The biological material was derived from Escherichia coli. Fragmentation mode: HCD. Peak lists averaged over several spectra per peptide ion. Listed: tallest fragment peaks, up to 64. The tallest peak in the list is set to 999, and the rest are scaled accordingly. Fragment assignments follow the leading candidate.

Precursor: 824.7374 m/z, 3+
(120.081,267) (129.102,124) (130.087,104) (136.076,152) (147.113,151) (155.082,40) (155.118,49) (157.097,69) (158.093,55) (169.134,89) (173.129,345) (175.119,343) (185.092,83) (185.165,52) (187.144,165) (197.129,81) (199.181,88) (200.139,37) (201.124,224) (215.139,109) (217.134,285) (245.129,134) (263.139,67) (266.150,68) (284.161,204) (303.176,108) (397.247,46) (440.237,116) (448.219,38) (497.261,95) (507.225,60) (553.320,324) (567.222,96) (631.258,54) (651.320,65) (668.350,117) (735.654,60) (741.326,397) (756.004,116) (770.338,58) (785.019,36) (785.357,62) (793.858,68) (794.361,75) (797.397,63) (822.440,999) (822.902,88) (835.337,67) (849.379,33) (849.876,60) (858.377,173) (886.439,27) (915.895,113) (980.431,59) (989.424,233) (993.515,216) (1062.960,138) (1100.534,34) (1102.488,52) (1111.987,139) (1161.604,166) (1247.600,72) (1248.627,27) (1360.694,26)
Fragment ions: {"175.119": "y1 +R", "303.176": "y3 +GA", "440.237": "y4 +H", "553.320": "y5 +I", "668.350": "y6 +D", "797.397": "y7 +E", "993.515": "y9 +PV", "497.261": "y9^2", "1161.604": "y11 +PA", "201.124": "b2 +LS", "158.093": "y1-NH3", "651.320": "y6-NH3", "1247.600": "b11-CH4SO", "173.129": "a2", "266.150": "internal PAP", "507.225": "internal PFFD", "120.081": "immonium F"}
Top candidate: LSPFFDEM[+15.9949]RATPAPVEDIHGAR
Est. probability: 85%
Next best: something unlisted - 15%
Modified residues: oxidation on M8
Calculated mass: 2471.1903 Da